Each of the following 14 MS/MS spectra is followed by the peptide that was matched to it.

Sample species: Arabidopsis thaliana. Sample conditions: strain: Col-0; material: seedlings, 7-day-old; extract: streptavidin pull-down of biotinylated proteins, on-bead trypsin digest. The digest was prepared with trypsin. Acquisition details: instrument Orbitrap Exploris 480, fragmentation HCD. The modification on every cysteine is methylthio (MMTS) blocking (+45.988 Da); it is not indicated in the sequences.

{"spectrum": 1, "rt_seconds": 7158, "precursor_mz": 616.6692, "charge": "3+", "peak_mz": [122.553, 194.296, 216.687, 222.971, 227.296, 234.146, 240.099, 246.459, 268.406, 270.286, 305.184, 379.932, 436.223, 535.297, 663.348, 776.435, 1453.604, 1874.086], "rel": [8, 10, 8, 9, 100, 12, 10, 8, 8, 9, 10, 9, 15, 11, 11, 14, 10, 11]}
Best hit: LTMLVSAVEQLQVMASK, probability 90%
PTMs: none | Bond coverage: 6 of 16 | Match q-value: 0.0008 | Order taken from the database: L1-Q10, S16-K17
Assignments: 234.146 = y2; 305.184 = y3; 436.223 = y4; 535.297 = y5; 663.348 = y6; 776.435 = y7

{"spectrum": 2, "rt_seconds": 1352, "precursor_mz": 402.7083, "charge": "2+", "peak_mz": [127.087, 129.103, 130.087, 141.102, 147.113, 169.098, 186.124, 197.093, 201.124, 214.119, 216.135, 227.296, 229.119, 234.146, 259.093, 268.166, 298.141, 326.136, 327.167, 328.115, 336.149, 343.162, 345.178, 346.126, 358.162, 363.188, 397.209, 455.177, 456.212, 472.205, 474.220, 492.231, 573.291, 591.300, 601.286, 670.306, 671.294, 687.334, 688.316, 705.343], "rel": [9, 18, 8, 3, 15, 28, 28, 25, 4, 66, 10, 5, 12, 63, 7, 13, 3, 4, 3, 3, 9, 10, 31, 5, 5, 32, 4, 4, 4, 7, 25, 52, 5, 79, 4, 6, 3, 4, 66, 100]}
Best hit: VNVEESK, probability 99%
PTMs: none | Bond coverage: 6 of 6 | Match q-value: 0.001 | Order taken from the database: none
Assignments: 147.113 = y1; 234.146 = y2; 363.188 = y3; 492.231 = y4; 591.300 = y5; 705.343 = y6; 214.119 = b2; 129.103 = y1-H2O; 130.087 = y1-NH3; 216.135 = y2-H2O; 345.178 = y3-H2O; 474.220 = y4-H2O; 573.291 = y5-H2O; 687.334 = y6-H2O; 688.316 = y6-NH3; 197.093 = b2-NH3; 186.124 = a2; 201.124 = int VE-CO; 229.119 = int VE; 259.093 = int EE; 328.115 = int EES-H2O; 343.162 = int NVE; 346.126 = int EES; 358.162 = int VEE; 472.205 = int NVEE

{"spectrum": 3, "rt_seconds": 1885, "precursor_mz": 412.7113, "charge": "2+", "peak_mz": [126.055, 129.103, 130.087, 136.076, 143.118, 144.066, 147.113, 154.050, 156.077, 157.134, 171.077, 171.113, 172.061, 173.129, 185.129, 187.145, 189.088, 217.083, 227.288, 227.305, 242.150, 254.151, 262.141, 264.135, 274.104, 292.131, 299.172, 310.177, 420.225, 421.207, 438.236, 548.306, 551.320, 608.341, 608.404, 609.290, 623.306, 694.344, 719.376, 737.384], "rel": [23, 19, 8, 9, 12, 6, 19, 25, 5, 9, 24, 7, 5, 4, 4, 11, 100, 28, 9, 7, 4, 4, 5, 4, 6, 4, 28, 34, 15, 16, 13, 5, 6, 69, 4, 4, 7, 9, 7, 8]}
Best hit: SEGIQYK, probability 99%
PTMs: none | Bond coverage: 6 of 6 | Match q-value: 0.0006 | Order taken from the database: none
Assignments: 147.113 = y1; 310.177 = y2; 438.236 = y3; 551.320 = y4; 608.341 = y5; 737.384 = y6; 217.083 = b2; 274.104 = b3; 129.103 = y1-H2O; 130.087 = y1-NH3; 420.225 = y3-H2O; 421.207 = y3-NH3; 719.376 = y6-H2O; 189.088 = a2; 143.118 = int GI-CO; 171.113 = int GI; 242.150 = int IQ; 264.135 = int QY-CO; 292.131 = int QY; 299.172 = int GIQ; 136.076 = immonium Y

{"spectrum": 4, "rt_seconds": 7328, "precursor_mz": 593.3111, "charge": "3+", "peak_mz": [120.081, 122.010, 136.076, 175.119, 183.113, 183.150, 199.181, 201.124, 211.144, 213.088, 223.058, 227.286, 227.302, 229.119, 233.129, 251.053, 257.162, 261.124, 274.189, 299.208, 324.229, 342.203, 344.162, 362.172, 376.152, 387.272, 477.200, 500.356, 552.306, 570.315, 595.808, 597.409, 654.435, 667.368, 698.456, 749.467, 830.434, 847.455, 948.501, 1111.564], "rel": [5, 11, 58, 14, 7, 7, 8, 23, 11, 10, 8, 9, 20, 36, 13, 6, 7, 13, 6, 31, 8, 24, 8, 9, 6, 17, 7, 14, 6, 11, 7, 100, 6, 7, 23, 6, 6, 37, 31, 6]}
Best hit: LDLIDPYTCTPLIVR, probability 99%
PTMs: only the fixed ones | Bond coverage: 12 of 14 | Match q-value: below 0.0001 | Order taken from the database: L1-D2, I4-D5
Assignments: 175.119 = y1; 274.189 = y2; 387.272 = y3; 500.356 = y4; 597.409 = y5; 299.208 = y5(2+); 698.456 = y6; 847.455 = y7; 948.501 = y8; 1111.564 = y9; 229.119 = b2; 342.203 = b3; 570.315 = b5; 667.368 = b6; 830.434 = b7; 257.162 = y2-NH3; 595.808 = y10-H2O(2+); 552.306 = b5-H2O; 201.124 = a2; 183.150 = int PL-CO; 211.144 = int PL; 213.088 = int DP; 223.058 = int TC-CO; 233.129 = int PY-CO; 251.053 = int TC; 261.124 = int PY; 324.229 = int PLI; 344.162 = int PYT-H2O; 362.172 = int PYT; 376.152 = int DPY; 477.200 = int DPYT; 136.076 = immonium Y

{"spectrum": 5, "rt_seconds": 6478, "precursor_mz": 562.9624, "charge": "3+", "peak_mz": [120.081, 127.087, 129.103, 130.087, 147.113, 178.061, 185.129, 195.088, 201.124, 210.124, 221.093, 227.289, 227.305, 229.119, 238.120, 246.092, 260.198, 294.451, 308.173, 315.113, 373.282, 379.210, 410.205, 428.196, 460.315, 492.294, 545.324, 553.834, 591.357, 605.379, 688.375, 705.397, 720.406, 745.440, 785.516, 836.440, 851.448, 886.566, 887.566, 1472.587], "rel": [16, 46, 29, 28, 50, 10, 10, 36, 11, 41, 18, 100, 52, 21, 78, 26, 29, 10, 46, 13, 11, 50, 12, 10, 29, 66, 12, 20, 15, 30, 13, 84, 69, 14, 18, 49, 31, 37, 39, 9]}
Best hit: GHLALLDMMNMSLIK, probability 99%
PTMs: none | Bond coverage: 13 of 14 | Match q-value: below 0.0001 | Order taken from the database: G1-H2
Assignments: 147.113 = y1; 260.198 = y2; 373.282 = y3; 460.315 = y4; 591.357 = y5; 705.397 = y6; 836.440 = y7; 195.088 = b2; 308.173 = b3; 379.210 = b4; 492.294 = b5; 605.379 = b6; 720.406 = b7; 851.448 = b8; 129.103 = y1-H2O; 130.087 = y1-NH3; 688.375 = y6-NH3; 185.129 = int LA; 201.124 = int SL; 229.119 = int LD; 246.092 = int MN

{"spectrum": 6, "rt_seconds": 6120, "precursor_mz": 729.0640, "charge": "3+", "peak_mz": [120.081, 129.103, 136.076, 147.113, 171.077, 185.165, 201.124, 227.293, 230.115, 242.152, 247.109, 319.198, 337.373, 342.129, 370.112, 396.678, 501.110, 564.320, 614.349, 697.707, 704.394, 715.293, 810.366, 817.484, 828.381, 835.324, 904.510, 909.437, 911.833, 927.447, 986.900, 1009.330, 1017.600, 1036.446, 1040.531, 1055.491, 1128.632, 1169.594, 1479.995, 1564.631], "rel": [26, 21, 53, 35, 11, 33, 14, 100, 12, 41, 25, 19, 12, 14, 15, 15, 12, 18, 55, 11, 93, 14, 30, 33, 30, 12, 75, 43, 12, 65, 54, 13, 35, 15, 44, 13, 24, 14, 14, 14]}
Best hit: IPGGDVDSSVIQLSLGNTLTAK, probability 90%
PTMs: none | Bond coverage: 9 of 21 | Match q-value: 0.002 | Order taken from the database: I1-S9, G16-L19, T20-A21
Assignments: 147.113 = y1; 319.198 = y3; 704.394 = y7; 817.484 = y8; 904.510 = y9; 1017.600 = y10; 828.381 = b9; 927.447 = b10; 1040.531 = b11; 129.103 = y1-H2O; 201.124 = y2-NH3; 1128.632 = y11-NH3; 564.320 = y11-H2O(2+); 810.366 = b9-H2O; 909.437 = b10-H2O; 242.152 = int IQ

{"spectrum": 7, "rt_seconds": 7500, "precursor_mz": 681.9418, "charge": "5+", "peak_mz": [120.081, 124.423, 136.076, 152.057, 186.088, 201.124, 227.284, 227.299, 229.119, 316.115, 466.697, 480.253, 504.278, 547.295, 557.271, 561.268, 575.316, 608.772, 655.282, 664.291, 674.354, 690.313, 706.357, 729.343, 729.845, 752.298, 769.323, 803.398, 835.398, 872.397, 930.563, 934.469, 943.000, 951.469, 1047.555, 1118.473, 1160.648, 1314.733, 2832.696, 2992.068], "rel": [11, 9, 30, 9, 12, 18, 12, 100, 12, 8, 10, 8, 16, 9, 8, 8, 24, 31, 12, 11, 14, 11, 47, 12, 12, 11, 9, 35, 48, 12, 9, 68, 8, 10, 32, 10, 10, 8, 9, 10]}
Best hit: IADQFVEVPGGTNNNNYANVQLIVEMAEVTR, probability 90%
PTMs: none | Bond coverage: 9 of 30 | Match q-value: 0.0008 | Order taken from the database: I1-V6, V8-Q21, E28-R31
Assignments: 504.278 = y4; 575.316 = y5; 706.357 = y6; 835.398 = y7; 934.469 = y8; 1047.555 = y9; 1160.648 = y10; 674.354 = b6; 803.398 = b7; 557.271 = b5-H2O; 186.088 = int AN; 201.124 = int VT; 229.119 = int VE; 120.081 = immonium F; 136.076 = immonium Y

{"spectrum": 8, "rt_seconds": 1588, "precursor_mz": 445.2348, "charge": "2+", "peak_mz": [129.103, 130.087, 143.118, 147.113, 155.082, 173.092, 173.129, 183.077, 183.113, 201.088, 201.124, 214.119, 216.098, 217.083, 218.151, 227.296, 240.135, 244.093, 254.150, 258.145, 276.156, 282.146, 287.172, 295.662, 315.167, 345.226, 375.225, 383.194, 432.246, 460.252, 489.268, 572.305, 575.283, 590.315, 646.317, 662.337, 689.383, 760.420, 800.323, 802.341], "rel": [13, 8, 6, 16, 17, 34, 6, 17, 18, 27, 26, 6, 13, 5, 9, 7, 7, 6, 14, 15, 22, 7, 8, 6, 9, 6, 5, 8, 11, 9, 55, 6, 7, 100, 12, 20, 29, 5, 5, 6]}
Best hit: EAVTGGVEK, probability 99%
PTMs: none | Bond coverage: 8 of 8 | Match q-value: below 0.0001 | Order taken from the database: none
Assignments: 147.113 = y1; 276.156 = y2; 375.225 = y3; 432.246 = y4; 489.268 = y5; 590.315 = y6; 295.662 = y6(2+); 689.383 = y7; 760.420 = y8; 201.088 = b2; 129.103 = y1-H2O; 130.087 = y1-NH3; 258.145 = y2-H2O; 572.305 = y6-H2O; 183.077 = b2-H2O; 282.146 = b3-H2O; 383.194 = b4-H2O; 173.092 = a2; 173.129 = int VT-CO; 183.113 = int VT-H2O; 201.124 = int VT; 214.119 = int GGV; 216.098 = int TGG; 315.167 = int VTGG

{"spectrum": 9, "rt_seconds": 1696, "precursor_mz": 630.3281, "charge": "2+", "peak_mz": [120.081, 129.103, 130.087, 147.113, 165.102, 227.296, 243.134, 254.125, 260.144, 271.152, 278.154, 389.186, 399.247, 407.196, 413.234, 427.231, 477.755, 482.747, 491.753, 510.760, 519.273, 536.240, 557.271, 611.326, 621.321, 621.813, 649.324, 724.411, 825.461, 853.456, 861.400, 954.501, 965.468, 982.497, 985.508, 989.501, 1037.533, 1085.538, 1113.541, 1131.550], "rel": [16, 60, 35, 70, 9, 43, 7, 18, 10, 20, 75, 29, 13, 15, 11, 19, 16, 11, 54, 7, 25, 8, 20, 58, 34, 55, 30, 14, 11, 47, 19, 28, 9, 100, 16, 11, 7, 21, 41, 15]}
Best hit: NRKPDLEEMK, probability 90%
PTMs: none | Bond coverage: 7 of 9 | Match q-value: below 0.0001 | Order taken from the database: N1-R2, P4-D5
Assignments: 147.113 = y1; 278.154 = y2; 407.196 = y3; 536.240 = y4; 649.324 = y5; 861.400 = y7; 989.501 = y8; 271.152 = b2; 399.247 = b3; 611.326 = b5; 724.411 = b6; 853.456 = b7; 427.231 = b7(2+); 982.497 = b8; 491.753 = b8(2+); 1113.541 = b9; 557.271 = b9(2+); 129.103 = y1-H2O; 130.087 = y1-NH3; 260.144 = y2-H2O; 389.186 = y3-H2O; 254.125 = b2-NH3; 965.468 = b8-NH3; 482.747 = b8-H2O(2+); 825.461 = a7; 954.501 = a8; 1085.538 = a9; 621.321 = parent-H2O(2+); 621.813 = parent-NH3(2+); 243.134 = int LE

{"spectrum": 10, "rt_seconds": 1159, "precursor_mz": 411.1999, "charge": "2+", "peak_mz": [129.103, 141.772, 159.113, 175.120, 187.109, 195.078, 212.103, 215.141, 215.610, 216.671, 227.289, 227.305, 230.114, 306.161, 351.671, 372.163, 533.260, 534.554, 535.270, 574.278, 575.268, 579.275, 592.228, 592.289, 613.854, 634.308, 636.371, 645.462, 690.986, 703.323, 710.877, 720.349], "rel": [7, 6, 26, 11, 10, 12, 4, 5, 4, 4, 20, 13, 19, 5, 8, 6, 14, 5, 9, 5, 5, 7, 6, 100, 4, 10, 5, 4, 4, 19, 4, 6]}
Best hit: TQGTQMR, probability 99%
PTMs: none | Bond coverage: 5 of 6 | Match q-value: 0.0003 | Order taken from the database: T4-Q5
Assignments: 175.120 = y1; 306.161 = y2; 535.270 = y4; 592.289 = y5; 720.349 = y6; 230.114 = b2; 574.278 = y5-H2O; 575.268 = y5-NH3; 703.323 = y6-NH3; 351.671 = y6-H2O(2+); 212.103 = b2-H2O

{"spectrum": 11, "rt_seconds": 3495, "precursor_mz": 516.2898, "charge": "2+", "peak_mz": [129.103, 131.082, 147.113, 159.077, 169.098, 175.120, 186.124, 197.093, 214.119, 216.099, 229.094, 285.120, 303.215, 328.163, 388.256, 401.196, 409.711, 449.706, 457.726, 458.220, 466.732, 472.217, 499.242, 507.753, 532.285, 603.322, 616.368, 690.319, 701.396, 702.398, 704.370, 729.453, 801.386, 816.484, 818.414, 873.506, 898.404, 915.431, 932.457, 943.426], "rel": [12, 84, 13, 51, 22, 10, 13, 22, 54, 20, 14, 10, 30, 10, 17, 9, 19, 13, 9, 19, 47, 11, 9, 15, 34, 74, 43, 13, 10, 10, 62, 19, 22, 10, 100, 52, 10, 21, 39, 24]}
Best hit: SAGSIVEGALK, probability 99%
PTMs: none | Bond coverage: 6 of 10 | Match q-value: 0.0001 | Order taken from the database: S1-A2, V6-E7, G8-L10
Assignments: 147.113 = y1; 388.256 = y4; 616.368 = y6; 729.453 = y7; 816.484 = y8; 873.506 = y9; 159.077 = b2; 216.099 = b3; 129.103 = y1-H2O; 285.120 = b4-H2O; 131.082 = a2

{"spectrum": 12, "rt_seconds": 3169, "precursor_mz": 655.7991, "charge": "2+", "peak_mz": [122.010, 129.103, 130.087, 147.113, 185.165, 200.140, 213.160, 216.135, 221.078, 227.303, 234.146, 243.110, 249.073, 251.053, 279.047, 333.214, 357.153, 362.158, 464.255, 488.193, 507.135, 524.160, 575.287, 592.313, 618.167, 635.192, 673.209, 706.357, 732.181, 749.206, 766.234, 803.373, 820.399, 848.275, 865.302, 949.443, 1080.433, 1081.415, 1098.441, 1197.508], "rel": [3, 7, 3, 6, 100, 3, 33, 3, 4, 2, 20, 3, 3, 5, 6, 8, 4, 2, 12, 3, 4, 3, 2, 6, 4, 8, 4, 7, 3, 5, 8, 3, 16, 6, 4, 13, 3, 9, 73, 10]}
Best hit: IVCENNQMVSK, probability 99%
PTMs: only the fixed ones | Bond coverage: 10 of 10 | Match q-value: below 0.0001 | Order taken from the database: none
Assignments: 147.113 = y1; 234.146 = y2; 333.214 = y3; 464.255 = y4; 592.313 = y5; 706.357 = y6; 820.399 = y7; 949.443 = y8; 1098.441 = y9; 1197.508 = y10; 213.160 = b2; 362.158 = b3; 129.103 = y1-H2O; 130.087 = y1-NH3; 216.135 = y2-H2O; 575.287 = y5-NH3; 803.373 = y7-NH3; 1080.433 = y9-H2O; 1081.415 = y9-NH3; 185.165 = a2; 221.078 = int VC-CO; 243.110 = int NQ; 249.073 = int VC; 251.053 = int CE-CO; 279.047 = int CE; 357.153 = int NNQ; 488.193 = int NNQM; 507.135 = int CENN

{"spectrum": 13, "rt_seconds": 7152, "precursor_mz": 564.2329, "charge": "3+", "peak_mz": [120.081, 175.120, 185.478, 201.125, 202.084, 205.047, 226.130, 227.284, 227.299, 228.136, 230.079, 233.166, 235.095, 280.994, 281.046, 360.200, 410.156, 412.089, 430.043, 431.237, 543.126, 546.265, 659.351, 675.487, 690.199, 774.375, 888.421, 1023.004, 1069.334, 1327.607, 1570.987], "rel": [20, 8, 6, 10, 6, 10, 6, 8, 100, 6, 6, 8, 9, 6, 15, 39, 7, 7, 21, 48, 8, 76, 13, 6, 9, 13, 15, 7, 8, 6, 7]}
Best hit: MCCLFINDLDAGAGR, probability 99%
PTMs: only the fixed ones | Bond coverage: 11 of 14 | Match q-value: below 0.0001 | Order taken from the database: M1-C2, G12-G14
Assignments: 175.120 = y1; 360.200 = y4; 431.237 = y5; 546.265 = y6; 659.351 = y7; 774.375 = y8; 888.421 = y9; 281.046 = b2; 430.043 = b3; 543.126 = b4; 690.199 = b5; 202.084 = int ND-CO; 228.136 = int IN; 230.079 = int ND; 410.156 = int CLF; 412.089 = int CCL; 120.081 = immonium F

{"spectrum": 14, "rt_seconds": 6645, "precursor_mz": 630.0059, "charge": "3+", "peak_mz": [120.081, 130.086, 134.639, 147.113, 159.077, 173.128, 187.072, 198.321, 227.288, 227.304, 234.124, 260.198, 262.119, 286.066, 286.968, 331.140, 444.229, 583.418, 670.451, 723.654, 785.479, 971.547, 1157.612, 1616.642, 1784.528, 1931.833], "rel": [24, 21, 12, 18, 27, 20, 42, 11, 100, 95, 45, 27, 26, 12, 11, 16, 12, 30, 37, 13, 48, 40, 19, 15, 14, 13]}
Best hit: NFSLLGVGEGEDSPLLLK, probability 90%
PTMs: none | Bond coverage: 8 of 17 | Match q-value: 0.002 | Order taken from the database: N1-F2, S3-V7, G8-E9, G10-E11, P14-L16
Assignments: 147.113 = y1; 260.198 = y2; 583.418 = y5; 670.451 = y6; 785.479 = y7; 971.547 = y9; 1157.612 = y11; 262.119 = b2; 130.086 = y1-NH3; 331.140 = b3-H2O; 444.229 = b4-H2O; 234.124 = a2; 159.077 = int GE-CO; 187.072 = int GE; 120.081 = immonium F